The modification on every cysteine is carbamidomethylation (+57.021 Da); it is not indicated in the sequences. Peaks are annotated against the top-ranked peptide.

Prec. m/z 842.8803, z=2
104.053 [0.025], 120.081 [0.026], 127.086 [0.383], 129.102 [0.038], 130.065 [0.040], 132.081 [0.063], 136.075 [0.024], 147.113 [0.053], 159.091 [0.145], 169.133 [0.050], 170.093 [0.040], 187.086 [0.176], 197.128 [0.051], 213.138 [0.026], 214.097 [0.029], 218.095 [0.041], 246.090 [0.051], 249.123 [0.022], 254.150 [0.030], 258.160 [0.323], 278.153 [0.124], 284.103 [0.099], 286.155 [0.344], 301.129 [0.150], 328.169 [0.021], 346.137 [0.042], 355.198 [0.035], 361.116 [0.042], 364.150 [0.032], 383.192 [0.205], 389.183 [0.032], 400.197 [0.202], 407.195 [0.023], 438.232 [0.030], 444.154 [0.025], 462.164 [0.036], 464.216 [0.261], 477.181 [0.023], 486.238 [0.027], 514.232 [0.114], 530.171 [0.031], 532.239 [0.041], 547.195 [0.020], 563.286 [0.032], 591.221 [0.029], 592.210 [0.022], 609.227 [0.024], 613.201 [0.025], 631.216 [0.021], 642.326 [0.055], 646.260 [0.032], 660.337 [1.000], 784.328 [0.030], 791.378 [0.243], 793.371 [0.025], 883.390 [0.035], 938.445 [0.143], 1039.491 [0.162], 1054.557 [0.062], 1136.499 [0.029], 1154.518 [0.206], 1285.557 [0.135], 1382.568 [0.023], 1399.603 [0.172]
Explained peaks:
y1 147.113
y2 278.153
y3 407.195
y4 464.216
y5 563.286
y6 660.337
y7 791.378
y8 938.445
y9 1039.491
y10 1154.518
y11 1285.557
y12 1399.603
b2 286.155
b3 400.197
b5 646.260
y1-H2O 129.102
y3-H2O 389.183
y6-H2O 642.326
y10-H2O 1136.499
y12-NH3 1382.568
a2 258.160
PV-CO internal 169.133
PV internal 197.128
NM-CO internal 218.095
NM internal 246.090
TF internal 249.123
PVG internal 254.150
WN internal 301.129
MPV internal 328.169
DTF-H2O internal 346.137
NMD internal 361.116
DTF internal 364.150
PVGE internal 383.192
NMDT internal 462.164
PVGEM internal 514.232
WNMD internal 547.195
imm M 104.053
imm F 120.081
imm W 159.091
Likeliest peptide: VWNMDTFMPVGEMK 99%
Modified residues: none | Calculated monoisotopic mass: 1683.7459 Da | Matched intensity: 78% | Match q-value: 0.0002 | Observed mass: 1683.746 Da | Residues the ladder does not order: V1-W2

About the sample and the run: Enzyme: trypsin. Instrument = Orbitrap Fusion Lumos.